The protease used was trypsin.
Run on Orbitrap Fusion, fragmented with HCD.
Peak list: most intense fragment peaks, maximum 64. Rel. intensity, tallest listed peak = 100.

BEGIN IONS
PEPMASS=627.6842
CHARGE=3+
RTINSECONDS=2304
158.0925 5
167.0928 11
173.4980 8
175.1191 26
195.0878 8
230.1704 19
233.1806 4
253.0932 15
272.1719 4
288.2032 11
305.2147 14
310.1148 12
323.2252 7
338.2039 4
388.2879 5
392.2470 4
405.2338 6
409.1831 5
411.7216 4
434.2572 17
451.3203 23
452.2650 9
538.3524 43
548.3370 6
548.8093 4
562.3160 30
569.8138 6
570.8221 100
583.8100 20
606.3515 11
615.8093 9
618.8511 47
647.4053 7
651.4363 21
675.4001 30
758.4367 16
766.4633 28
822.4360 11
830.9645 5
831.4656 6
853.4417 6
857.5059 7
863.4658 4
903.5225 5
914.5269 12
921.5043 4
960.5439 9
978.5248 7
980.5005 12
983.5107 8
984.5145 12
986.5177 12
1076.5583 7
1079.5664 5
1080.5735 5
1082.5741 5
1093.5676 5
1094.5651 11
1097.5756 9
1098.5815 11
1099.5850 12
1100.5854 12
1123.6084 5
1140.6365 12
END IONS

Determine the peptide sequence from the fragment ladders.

Neutral precursor mass: 1880.031 Da, from m/z 627.6842 at charge 3+.

y series | from C-terminus | start H2O + H+ (19.018):
y1 451.3203: +432.3025 = K(+304.21)
y2 538.3524: +87.0321 = S
y3 651.4363: +113.0839 = L/I
y4 766.4633: +115.0270 = D
y5 903.5225: +137.0592 = H
y6 960.5439: +57.0214 = G
Step from the final y ion to the whole peptide (MH+): 920.49 = a stretch that the mass alone does not identify

The b-ion series, read from the N-terminus, with a start of 1.007 (one proton):
b1 434.2572: +433.2499 = E with the terminal +304.21
b2 562.3160: +128.0588 = Q
b3 675.4001: +113.0841 = L/I
b4 822.4360: +147.0359 = M(+15.99)
b5 921.5043: +99.0683 = V
b6 978.5248: +57.0205 = G

Answer: the peptide is (tmtpro)-EQLM(ox)VGHDISK(tmtpro), with calculated mass 1880.032 Da. The steps do not tell L from I, so the letters chosen there are not shown by the ladders.

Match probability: 0.99
Peaks accounted for:
538.3524 y2
675.4001 b3
562.3160 b2
766.4633 y4
451.3203 y1
651.4363 y3
434.2572 b1
758.4367 b4-CH4SO
305.2147 whole tag
310.1148 internal GHD
1100.5854 b7-H2O 3rd isotope
914.5269 b6-CH4SO
1099.5850 b7-H2O 2nd isotope
1098.5815 b7-H2O isotope
822.4360 b4
606.3515 precursor-CH4SO+++
1097.5756 b7-H2O
960.5439 y6
615.8093 b8++
452.2650 y5++
647.4053 a3
978.5248 b6
857.5059 b5-CH4SO
903.5225 y5
409.1831 internal VGHD
921.5043 b5